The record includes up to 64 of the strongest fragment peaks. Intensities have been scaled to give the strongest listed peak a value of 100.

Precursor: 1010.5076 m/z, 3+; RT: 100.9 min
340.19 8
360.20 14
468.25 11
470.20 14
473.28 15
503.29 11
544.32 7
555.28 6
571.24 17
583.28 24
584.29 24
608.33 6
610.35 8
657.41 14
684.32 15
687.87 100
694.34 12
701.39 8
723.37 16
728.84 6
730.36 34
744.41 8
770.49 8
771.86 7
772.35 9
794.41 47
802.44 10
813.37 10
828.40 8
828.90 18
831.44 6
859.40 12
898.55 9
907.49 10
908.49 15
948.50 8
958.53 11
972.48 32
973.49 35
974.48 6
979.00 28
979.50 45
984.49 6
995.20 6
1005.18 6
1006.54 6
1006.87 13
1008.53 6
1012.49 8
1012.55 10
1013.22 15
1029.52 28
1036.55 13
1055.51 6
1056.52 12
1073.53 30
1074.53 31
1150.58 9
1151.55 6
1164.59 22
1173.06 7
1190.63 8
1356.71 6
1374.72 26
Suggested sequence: WDAPLFEITPEDQLPLEQIADYLANK, 99%
Modified residues: none | Elemental formula: C140H209N31O44 | Calculated monoisotopic mass: 3028.5070 Da | Precursor error: -2.0 ppm | Bonds covered: 11 of 25 | Precursor neutral mass: 3028.501 Da
Peak identities:
340.19	internal PLE
608.33	y(5)
687.87	y(12)^2
701.39	internal PLFEIT
723.37	y(6)
730.36	b(6)
744.41	y(13)^2
794.41	y(7)
859.40	b(7)
907.49	y(8)
972.48	b(8)
973.49	b(8) iso1
979.00	y(17)^2
979.50	y(17)^2 iso1
1029.52	y(18)^2
1055.51	b(9)-H2O
1073.53	b(9)
1074.53	b(9) iso1
1150.58	y(20)^2
1164.59	y(10)
1356.71	y(12)-H2O
1374.72	y(12)

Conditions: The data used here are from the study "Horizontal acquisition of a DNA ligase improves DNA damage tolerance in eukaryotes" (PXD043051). The biological source of the sample is Adineta vaga. Sample conditions: material: whole animal soluble protein extract. The enzyme used for digestion was trypsin. The data come from timsTOF Pro.